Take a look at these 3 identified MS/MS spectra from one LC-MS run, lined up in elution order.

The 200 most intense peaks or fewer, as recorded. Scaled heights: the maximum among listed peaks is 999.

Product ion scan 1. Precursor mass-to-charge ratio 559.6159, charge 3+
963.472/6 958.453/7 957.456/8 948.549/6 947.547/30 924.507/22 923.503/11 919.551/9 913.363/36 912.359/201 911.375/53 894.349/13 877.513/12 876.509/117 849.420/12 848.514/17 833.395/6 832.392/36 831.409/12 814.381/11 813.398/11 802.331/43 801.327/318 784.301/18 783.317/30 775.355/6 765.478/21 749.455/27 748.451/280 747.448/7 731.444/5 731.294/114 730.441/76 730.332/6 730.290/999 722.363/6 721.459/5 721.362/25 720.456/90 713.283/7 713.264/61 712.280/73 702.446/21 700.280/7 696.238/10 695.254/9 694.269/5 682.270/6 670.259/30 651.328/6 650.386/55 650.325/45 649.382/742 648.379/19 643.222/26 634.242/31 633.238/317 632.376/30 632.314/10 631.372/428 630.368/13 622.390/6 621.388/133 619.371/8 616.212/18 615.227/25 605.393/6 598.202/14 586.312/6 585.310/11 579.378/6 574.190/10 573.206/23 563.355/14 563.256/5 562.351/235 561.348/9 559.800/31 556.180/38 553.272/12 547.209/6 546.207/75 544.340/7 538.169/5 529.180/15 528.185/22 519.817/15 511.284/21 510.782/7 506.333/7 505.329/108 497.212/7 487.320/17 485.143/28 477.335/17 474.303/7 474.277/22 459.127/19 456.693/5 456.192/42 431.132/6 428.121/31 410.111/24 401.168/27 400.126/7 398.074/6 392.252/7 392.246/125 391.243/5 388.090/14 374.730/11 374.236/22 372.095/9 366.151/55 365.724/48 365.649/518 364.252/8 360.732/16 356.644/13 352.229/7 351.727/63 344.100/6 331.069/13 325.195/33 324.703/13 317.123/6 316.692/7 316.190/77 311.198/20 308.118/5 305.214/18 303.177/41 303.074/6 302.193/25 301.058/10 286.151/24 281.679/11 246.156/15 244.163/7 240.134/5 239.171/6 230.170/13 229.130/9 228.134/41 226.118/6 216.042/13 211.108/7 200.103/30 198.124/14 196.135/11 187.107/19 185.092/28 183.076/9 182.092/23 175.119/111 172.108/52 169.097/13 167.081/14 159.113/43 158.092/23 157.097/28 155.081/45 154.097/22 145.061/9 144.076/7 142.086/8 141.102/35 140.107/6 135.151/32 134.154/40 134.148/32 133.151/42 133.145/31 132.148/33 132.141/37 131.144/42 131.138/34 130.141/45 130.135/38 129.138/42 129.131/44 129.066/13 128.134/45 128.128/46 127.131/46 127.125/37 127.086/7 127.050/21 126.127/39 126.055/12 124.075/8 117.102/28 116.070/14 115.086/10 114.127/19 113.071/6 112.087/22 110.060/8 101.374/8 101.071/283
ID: [+304.2071]-SLGSVQAPSY[+79.9663]GAR
How sure: confident
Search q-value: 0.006
Annotated peaks:
175.119	y1
246.156	y2
303.177	y3
546.207	y4
633.238	y5
317.123	y5++
730.290	y6
365.649	y6++
801.327	y7
401.168	y7++
392.246	b1
505.329	b2
562.351	b3
649.382	b4
748.451	b5
876.509	b6
947.547	b7
158.092	y1-NH3
229.130	y2-NH3
286.151	y3-NH3
529.180	y4-NH3
615.227	y5-H2O
616.212	y5-NH3
308.118	y5-H2O++
712.280	y6-H2O
713.264	y6-NH3
356.644	y6-H2O++
783.317	y7-H2O
784.301	y7-NH3
911.375	y8-H2O
912.359	y8-NH3
456.192	y8-H2O++
487.320	b2-H2O
544.340	b3-H2O
631.372	b4-H2O
730.441	b5-H2O
364.252	a1
477.335	a2
621.388	a4
720.456	a5
848.514	a6
919.551	a7
127.050	int GS-H2O
129.066	int GA
141.102	int AP-CO
145.061	int GS
157.097	int PS-CO
159.113	int SV-CO
167.081	int PS-H2O
169.097	int AP
172.108	int QA-CO
185.092	int PS
187.107	int SV
200.103	int QA
228.134	int VQ
301.058	int Y[+79.9663]G
303.074	int SY[+79.9663]-CO
331.069	int SY[+79.9663]
372.095	int Y[+79.9663]GA
388.090	int SY[+79.9663]G
410.111	int PSY[+79.9663]-H2O
428.121	int PSY[+79.9663]
459.127	int SY[+79.9663]GA
485.143	int PSY[+79.9663]G
556.180	int PSY[+79.9663]GA
101.071	imm(Q)
112.087	imm(R-NH3)
216.042	imm(Y(ph))
305.214	tag ion
126.127	tag reporter
127.125	tag reporter
127.131	tag reporter
128.128	tag reporter
128.134	tag reporter
129.131	tag reporter
129.138	tag reporter
130.135	tag reporter
130.141	tag reporter
131.138	tag reporter
131.144	tag reporter
132.141	tag reporter
132.148	tag reporter
133.145	tag reporter
133.151	tag reporter
134.148	tag reporter
134.154	tag reporter
135.151	tag reporter
366.151	y6++ iso1
456.693	y8-H2O++ iso1
506.333	b2 iso1
547.209	y4 iso1
563.355	b3 iso1
622.390	a4 iso1
632.376	b4-H2O iso1
634.242	y5 iso1
650.386	b4 iso1
713.283	y6-H2O iso1
721.459	a5 iso1
731.294	y6 iso1
731.444	b5-H2O iso1
749.455	b5 iso1
802.331	y7 iso1
877.513	b6 iso1
913.363	y8-NH3 iso1
948.549	b7 iso1

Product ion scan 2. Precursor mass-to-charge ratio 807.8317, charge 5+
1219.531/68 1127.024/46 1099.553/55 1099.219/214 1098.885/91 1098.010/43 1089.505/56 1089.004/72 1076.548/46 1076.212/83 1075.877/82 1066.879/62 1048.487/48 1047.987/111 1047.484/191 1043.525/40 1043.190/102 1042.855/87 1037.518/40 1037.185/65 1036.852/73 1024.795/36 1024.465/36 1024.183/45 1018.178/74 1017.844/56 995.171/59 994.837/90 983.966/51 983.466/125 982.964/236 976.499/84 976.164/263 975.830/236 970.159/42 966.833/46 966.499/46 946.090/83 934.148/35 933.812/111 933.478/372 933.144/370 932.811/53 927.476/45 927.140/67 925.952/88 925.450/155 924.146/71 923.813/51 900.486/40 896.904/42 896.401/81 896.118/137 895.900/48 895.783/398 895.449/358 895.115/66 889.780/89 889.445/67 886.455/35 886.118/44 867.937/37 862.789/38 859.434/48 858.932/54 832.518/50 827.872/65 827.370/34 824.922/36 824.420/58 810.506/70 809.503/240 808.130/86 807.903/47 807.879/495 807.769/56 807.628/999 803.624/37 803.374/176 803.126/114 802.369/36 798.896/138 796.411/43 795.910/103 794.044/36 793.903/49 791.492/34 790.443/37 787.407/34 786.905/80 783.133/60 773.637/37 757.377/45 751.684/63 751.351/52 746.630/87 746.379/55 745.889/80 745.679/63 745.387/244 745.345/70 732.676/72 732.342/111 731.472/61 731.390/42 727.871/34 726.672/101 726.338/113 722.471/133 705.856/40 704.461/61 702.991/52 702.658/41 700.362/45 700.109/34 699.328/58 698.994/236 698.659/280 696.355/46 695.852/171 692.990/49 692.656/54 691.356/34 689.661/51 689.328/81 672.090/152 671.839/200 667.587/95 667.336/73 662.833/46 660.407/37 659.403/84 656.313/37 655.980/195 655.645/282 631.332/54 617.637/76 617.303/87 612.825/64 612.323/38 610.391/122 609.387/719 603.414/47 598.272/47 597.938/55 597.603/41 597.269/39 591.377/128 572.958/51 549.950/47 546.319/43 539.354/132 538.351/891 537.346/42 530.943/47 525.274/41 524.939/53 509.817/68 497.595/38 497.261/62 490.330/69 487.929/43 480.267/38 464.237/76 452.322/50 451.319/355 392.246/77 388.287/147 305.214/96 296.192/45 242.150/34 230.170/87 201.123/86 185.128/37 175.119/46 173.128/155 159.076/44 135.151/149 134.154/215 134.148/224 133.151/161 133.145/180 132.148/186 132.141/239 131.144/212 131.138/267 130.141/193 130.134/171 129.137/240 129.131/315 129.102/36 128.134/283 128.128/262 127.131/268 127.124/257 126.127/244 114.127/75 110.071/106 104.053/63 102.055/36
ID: [+304.2071]-SK[+304.2071]GHY[+79.9663]EVTGSDDETGK[+304.2071]LQGSGVSLASK[+304.2071] at M+1
How sure: confident
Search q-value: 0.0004
Annotated peaks:
451.319	y1
538.351	y2
609.387	y3
722.471	y4
809.503	y5
392.246	b1
509.817	b4++
631.332	b5++
695.852	b6++
464.237	b6+++
745.387	b7++
497.261	b7+++
795.910	b8++
530.943	b8+++
824.420	b9++
549.950	b9+++
867.937	b10++
925.450	b11++
617.303	b11+++
982.964	b12++
655.645	b12+++
1047.484	b13++
698.659	b13+++
1098.010	b14++
732.342	b14+++
751.351	b15+++
895.449	b16+++
933.144	b17+++
975.830	b18+++
994.837	b19+++
1042.855	b21+++
1075.877	b22+++
591.377	y3-H2O
296.192	y3-H2O++
704.461	y4-H2O
791.492	y5-H2O
546.319	y9-H2O++
786.905	b8-H2O++
858.932	b10-H2O++
1089.004	b14-H2O++
807.628	parent^5
159.076	int TG
173.128	int VT-CO
185.128	int LA
201.123	int VT
242.150	int LQ
490.330	int K[+304.2071]G
603.414	int GK[+304.2071]L
731.472	int GK[+304.2071]LQ
102.055	imm(E)
110.071	imm(H)
305.214	tag ion
126.127	tag reporter
127.124	tag reporter
127.131	tag reporter
128.128	tag reporter
128.134	tag reporter
129.131	tag reporter
129.137	tag reporter
130.134	tag reporter
130.141	tag reporter
131.138	tag reporter
131.144	tag reporter
132.141	tag reporter
132.148	tag reporter
133.145	tag reporter
133.151	tag reporter
134.148	tag reporter
134.154	tag reporter
135.151	tag reporter
452.322	y1 iso1
497.595	b7+++ iso1
539.354	y2 iso1
610.391	y3 iso1
617.637	b11+++ iso1
655.980	b12+++ iso1
656.313	b12+++ iso2
696.355	b6++ iso1
698.994	b13+++ iso1
699.328	b13+++ iso2
732.676	b14+++ iso1
745.889	b7++ iso1
751.684	b15+++ iso1
787.407	b8-H2O++ iso1
796.411	b8++ iso1
810.506	y5 iso1
824.922	b9++ iso1
859.434	b10-H2O++ iso1
895.783	b16+++ iso1
896.118	b16+++ iso2
925.952	b11++ iso1
933.478	b17+++ iso1
933.812	b17+++ iso2
934.148	b17+++ iso3
976.164	b18+++ iso1
976.499	b18+++ iso2
983.466	b12++ iso1
983.966	b12++ iso2
995.171	b19+++ iso1
1043.190	b21+++ iso1
1043.525	b21+++ iso2
1047.987	b13++ iso1
1048.487	b13++ iso2
1076.212	b22+++ iso1
1076.548	b22+++ iso2
1089.505	b14-H2O++ iso1

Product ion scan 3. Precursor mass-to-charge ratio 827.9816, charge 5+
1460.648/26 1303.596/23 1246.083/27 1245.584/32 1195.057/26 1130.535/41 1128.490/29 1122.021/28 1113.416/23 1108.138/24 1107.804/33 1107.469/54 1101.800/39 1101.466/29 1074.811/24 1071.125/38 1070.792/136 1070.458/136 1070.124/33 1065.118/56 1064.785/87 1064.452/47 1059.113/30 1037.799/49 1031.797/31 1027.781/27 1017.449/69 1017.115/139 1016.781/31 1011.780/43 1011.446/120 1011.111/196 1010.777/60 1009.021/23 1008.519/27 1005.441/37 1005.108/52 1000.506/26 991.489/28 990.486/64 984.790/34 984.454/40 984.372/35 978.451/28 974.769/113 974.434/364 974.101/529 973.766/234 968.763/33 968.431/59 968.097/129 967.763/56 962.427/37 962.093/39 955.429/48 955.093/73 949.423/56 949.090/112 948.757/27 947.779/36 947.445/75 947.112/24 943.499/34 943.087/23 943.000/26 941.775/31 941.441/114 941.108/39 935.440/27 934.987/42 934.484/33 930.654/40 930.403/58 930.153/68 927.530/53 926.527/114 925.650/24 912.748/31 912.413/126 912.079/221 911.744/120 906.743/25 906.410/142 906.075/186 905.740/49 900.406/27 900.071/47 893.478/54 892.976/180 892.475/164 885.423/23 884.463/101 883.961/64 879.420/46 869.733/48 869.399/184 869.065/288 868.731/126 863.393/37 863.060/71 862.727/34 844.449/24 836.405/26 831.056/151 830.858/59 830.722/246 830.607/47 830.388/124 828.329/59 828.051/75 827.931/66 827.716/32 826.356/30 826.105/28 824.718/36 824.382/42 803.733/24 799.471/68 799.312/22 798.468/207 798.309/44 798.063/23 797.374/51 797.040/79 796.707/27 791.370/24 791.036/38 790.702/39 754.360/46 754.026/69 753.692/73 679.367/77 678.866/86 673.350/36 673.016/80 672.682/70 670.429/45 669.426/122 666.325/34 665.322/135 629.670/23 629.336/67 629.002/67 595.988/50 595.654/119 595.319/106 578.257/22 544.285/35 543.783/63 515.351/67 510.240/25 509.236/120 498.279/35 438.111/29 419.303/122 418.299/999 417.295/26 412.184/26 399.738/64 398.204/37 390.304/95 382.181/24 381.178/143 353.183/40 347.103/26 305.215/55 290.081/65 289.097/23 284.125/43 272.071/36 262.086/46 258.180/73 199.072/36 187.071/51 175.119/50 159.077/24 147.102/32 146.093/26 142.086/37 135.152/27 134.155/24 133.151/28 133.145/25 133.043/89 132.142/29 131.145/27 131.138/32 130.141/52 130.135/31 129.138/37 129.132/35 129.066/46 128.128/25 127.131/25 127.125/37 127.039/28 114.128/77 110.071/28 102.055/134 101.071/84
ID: [+304.2071]-LPPGEQC[+57.0215]EGEEDTEY[+79.9663]MTPSSRPLRPLDTSQSSR at M+2
How sure: probable
Runners-up: [+304.2071]-LPPGEQC[+57.0215]EGEEDT[+79.9663]EYMTPSSRPLRPLDTSQSSR at M+2 (unlikely)
Annotated peaks, assuming the first:
175.119	y1
665.322	y6
990.486	y9
678.866	y12++
892.475	y16++
595.319	y16+++
943.000	y17++
629.002	y17+++
1008.519	y18++
672.682	y18+++
753.692	y19+++
796.707	y20+++
830.388	y21+++
868.731	y22+++
911.744	y23+++
973.766	y25+++
1016.781	y26+++
1070.124	y27+++
418.299	b1
515.351	b2
669.426	b4
798.468	b5
926.527	b6
883.961	y16-NH3++
934.484	y17-NH3++
390.304	a1
284.125	int PGE
347.103	int C[+57.0215]EG
381.178	int PPGE
412.184	int PGEQ
509.236	int PPGEQ
101.071	imm(Q)
102.055	imm(E)
133.043	imm(C(cam))
305.215	tag ion
127.125	tag reporter
127.131	tag reporter
128.128	tag reporter
129.132	tag reporter
129.138	tag reporter
130.135	tag reporter
130.141	tag reporter
131.138	tag reporter
131.145	tag reporter
132.142	tag reporter
133.145	tag reporter
133.151	tag reporter
134.155	tag reporter
135.152	tag reporter
382.181	int PPGE iso1
419.303	b1 iso1
510.240	int PPGEQ iso1
595.654	y16+++ iso1
595.988	y16+++ iso2
629.336	y17+++ iso1
629.670	y17+++ iso2
666.325	y6 iso1
670.429	b4 iso1
673.016	y18+++ iso1
673.350	y18+++ iso2
679.367	y12++ iso1
754.026	y19+++ iso1
754.360	y19+++ iso2
797.040	y20+++ iso1
797.374	y20+++ iso2
799.471	b5 iso1
830.722	y21+++ iso1
831.056	y21+++ iso2
869.065	y22+++ iso1
869.399	y22+++ iso2
869.733	y22+++ iso3
884.463	y16-NH3++ iso1
892.976	y16++ iso1
893.478	y16++ iso2
912.079	y23+++ iso1
912.413	y23+++ iso2
912.748	y23+++ iso3
927.530	b6 iso1
934.987	y17-NH3++ iso1
943.499	y17++ iso1
974.101	y25+++ iso1
974.434	y25+++ iso2
974.769	y25+++ iso3
991.489	y9 iso1
1009.021	y18++ iso1
1017.115	y26+++ iso1
1017.449	y26+++ iso2
1070.458	y27+++ iso1
1070.792	y27+++ iso2
1071.125	y27+++ iso3

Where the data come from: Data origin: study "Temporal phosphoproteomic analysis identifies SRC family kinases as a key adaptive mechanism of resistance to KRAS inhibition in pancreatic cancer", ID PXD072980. Biological source: Homo sapiens. Recorded for this sample: strain: Panc 04.03; material: pancreatic cancer cells. The protein sample was treated with trypsin for digestion. Spectra were recorded on Orbitrap Exploris 480 using HCD fragmentation.